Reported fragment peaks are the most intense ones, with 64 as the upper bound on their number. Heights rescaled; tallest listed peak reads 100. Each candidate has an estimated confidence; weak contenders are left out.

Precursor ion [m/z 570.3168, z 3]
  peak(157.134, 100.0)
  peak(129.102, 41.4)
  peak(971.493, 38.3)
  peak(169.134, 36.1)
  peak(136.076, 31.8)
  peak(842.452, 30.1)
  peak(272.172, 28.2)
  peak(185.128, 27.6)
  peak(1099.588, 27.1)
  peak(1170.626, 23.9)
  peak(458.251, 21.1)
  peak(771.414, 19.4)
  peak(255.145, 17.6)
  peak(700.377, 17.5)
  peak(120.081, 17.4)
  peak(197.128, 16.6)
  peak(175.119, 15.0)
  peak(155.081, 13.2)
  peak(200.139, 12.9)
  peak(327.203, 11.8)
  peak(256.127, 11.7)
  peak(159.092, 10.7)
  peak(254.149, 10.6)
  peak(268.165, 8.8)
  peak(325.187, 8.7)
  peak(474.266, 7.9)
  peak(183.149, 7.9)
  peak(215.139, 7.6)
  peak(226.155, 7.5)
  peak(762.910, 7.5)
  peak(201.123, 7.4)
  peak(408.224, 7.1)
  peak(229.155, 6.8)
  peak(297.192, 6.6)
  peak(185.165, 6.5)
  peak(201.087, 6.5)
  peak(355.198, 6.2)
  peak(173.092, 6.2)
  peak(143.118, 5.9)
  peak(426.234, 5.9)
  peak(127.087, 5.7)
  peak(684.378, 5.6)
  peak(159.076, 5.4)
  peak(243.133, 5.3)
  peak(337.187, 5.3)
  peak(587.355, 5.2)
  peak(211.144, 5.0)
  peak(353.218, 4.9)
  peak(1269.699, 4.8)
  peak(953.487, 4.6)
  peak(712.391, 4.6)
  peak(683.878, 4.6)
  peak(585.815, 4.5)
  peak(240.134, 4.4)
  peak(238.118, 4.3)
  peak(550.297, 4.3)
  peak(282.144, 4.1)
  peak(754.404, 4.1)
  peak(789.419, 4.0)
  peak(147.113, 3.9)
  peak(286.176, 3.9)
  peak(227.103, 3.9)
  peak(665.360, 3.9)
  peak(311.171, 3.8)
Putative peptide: AITGPVAKEAAELWPR, probability 99%
Theoretical neutral mass: 1707.9308 Da | Mass error: -1.3 ppm | Intensity explained: 73% | Bond coverage: 13 of 15 | Order not fixed by the main ion series: A1-I2, E12-L13
Peak assignments: 157.134 = a2 | 971.493 = y8 | 169.134 = int(PV-CO) | 842.452 = y7 | 272.172 = y2 | 185.128 = b2 | 1099.588 = y9 | 1170.626 = y10 | 458.251 = y3 | 771.414 = y6 | 255.145 = y2-NH3 | 700.377 = y5 | 197.128 = int(PV) | 175.119 = y1 | 155.081 = int(GP) | 200.139 = int(AK) | 256.127 = int(TGP) | 159.092 = imm W | 254.149 = int(GPV) | 268.165 = b3-H2O | 325.187 = b4-H2O | 215.139 = int(IT) | 762.910 = y14++ | 201.087 = int(EA) | 355.198 = int(TGPV) | 173.092 = int(EA-CO) | 127.087 = int(GP-CO) | 684.378 = y12++ M+1 | 159.076 = int(TG) | 243.133 = int(EL) | 1269.699 = y11 | 953.487 = y8-H2O | 712.391 = y13++ | 683.878 = y12++ | 585.815 = y10++ | 238.118 = int(TGP-H2O) | 550.297 = y9++ | 754.404 = y14-NH3++ | 286.176 = b3

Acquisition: Live conidia washed in ammonium bicarbonate, shaved with trypsin for 5 min, filtered and dried; secreted proteins purified by C4 SPE and digested. Nano-RSLC C18 reversed-phase, Q Exactive Plus/HF, positive mode, Top10 DDA with HCD. Conditions of this sample: organism: Alternaria alternata; material: resting conidia. Proteolysis: trypsin.